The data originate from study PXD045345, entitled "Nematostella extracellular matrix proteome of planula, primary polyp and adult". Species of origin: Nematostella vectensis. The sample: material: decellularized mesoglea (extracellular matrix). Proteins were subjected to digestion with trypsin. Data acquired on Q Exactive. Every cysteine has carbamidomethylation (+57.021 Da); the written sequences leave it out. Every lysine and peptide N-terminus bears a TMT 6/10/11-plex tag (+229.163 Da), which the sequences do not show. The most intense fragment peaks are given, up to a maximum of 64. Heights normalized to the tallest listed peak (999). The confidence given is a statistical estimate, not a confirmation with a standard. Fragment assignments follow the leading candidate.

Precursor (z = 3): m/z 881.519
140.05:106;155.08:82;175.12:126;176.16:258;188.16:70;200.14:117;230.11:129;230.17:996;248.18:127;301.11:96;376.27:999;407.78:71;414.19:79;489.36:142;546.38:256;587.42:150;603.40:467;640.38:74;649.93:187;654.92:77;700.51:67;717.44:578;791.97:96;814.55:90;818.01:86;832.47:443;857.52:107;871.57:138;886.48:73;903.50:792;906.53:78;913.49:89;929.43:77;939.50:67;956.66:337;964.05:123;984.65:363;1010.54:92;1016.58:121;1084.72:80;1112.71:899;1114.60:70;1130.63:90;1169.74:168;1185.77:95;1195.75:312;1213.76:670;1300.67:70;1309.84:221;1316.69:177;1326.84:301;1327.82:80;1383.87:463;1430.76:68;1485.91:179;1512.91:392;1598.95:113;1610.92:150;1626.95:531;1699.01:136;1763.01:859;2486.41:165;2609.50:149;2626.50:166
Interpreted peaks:
  376.27 y1 +K
  489.36 y2 +I
  546.38 y3 +G
  603.40 y4 +G
  717.44 y5 +N
  832.47 y6 +D
  903.50 y7 +A
  1016.58 y8 +I
  1130.63 y9 +N
  1316.69 y11 +GE
  886.48 y15^2
  587.42 b1 +K
  700.51 b2 +L
  814.55 b3 +N
  407.78 b3^2
  871.57 b4 +G
  984.65 b5 +L
  1112.71 b6 +Q
  1213.76 b7 +T
  1326.84 b8 +L
  1383.87 b9 +G
  1512.91 b10 +E
  1626.95 b11 +N
  1195.75 b7-H2O
  654.92 b8-H2O^2
  956.66 a5
  1084.72 a6
  1185.77 a7
  1598.95 a11
  230.11 internal-QT
  301.11 internal-GEN
  414.19 internal-LGEN
  230.17 tag ion
Leading candidate: KLNGLQTLGENIADNGGIK
P(correct): 99%
Alternative assignments: none close
Formula: C107[13C]12H203N28[15N]3O35; Theoretical neutral mass: 2641.5371 Da; Intensity explained: 70%; Cleavages seen: 18 of 18; Neutral mass: 2641.535 Da; Residues the ladder does not order: none